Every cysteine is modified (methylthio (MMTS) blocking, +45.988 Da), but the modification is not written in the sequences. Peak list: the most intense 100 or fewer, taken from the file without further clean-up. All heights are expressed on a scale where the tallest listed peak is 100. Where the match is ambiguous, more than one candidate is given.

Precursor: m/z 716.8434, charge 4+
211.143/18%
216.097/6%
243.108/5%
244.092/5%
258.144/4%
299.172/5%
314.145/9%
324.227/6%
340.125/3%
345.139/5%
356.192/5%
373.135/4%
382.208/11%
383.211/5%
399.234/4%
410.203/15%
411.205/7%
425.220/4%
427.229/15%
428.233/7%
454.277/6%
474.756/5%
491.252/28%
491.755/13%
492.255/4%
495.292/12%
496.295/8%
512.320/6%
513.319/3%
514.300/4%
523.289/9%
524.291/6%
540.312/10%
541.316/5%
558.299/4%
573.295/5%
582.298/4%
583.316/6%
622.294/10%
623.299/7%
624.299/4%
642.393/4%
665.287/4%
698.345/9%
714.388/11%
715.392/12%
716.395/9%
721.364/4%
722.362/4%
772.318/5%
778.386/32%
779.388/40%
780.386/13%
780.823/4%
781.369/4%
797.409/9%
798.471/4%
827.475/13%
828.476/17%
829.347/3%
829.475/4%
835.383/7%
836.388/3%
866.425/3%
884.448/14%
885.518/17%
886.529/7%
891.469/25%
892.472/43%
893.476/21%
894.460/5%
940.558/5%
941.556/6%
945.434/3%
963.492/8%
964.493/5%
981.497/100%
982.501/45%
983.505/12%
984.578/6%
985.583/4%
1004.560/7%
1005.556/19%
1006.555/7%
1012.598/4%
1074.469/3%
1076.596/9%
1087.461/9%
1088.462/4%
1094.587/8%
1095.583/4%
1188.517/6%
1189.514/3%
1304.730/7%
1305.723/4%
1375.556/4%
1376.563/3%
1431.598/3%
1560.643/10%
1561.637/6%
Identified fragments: 981.497 y_9+, 982.501 y_9+ 13C, 491.252 y_9++, 884.448 y_8+, 491.755 y_9++ 13C, 983.505 y_9+ 13C2, 1560.643 b_15+, 1087.461 b_11+, 797.409 y_7+, 698.345 y_6+, 1094.587 y_10+, 963.492 y_9-H2O+, 1304.730 y_12+, 1561.637 b_15+ 13C, 324.227 internal PII, 454.277 y_4+, 1188.517 b_12+, 583.316 y_5+, 345.139 internal TNE, 772.318 b_15-NH3++, 244.092 internal AGD, 964.493 y_9-H2O+ 13C, 243.108 b_4+, 665.287 internal PSVDEH, 492.255 y_9++ 13C2, 1088.462 b_11+ 13C, 780.823 b_15++, 1095.583 y_10+ 13C, 1305.723 y_12+ 13C, 373.135 internal NEE, 340.125 b_5-H2O+, 1189.514 b_12+ 13C, 1431.598 b_14+, 829.347 b_16++, 866.425 y_8-H2O+
Putative peptide: GGAGDEEDRSITNEEPIIPSVDEHGLK (prob. 99%)
PTMs: none
Calculated mass: 2863.3472 Da
Precursor error: -0.9 ppm
Share of listed intensity explained: 39%
Bonds covered: 13 of 26
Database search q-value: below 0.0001
Residues whose order the peaks leave open: G1-G4, D5-I11, N13-E14, H24-K27

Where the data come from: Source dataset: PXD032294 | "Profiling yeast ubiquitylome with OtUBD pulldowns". Taxonomy: Saccharomyces cerevisiae. The sample: material: whole cell lysate, affinity pulldown eluate; medium: YPD; time: mid-exponential phase. Digested with trypsin. Instrument = Q Exactive.